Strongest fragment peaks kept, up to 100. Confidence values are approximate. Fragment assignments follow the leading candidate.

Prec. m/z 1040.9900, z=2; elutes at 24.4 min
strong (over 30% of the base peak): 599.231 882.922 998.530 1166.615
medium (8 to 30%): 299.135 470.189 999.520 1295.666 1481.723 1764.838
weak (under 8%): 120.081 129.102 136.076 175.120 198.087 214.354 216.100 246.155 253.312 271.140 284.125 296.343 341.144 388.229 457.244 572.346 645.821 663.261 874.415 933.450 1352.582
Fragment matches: 175.120: y1 +R, 246.155: y2 +A, 388.229: y4 +AA, 572.346: y6 +AL, 998.530: y10, 1166.615: y12 +PA, 1295.666: y13 +E, 1481.723: y15 +GE, 1764.838: y18 +PAD, 882.922: y18++, 933.450: y19++ +T, 216.100: b2 +[+43.0058]-AT, 874.415: y18-NH3++, 198.087: b2-H2O, 299.135: b3-H2O, 284.125: int(PAD), 341.144: int(PADG), 470.189: int(PADGE), 599.231: int(PADGEE)
Possible sequences:
  [+43.0058]-ATTPADGEEPAPEAEALAAAR - secure
Elemental formula: C86H137N25O35
Calculated mass: 2079.9709 Da
Precursor error: -2.6 ppm
Share of listed intensity explained: 87%
Species: Homo sapiens
Neutral mass: 2079.965 Da
Residues the ladder does not order: A1-T2, P4-D6, G7-E8, P10-A11, P12-E15, A16-L17

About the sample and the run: The sample originates from Homo sapiens. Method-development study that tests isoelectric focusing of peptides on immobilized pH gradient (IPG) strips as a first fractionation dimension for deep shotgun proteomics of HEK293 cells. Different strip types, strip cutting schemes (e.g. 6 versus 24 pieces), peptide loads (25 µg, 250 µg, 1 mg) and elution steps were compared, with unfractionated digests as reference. Proteolysis: trypsin. For these spectra the fragmentation method was HCD.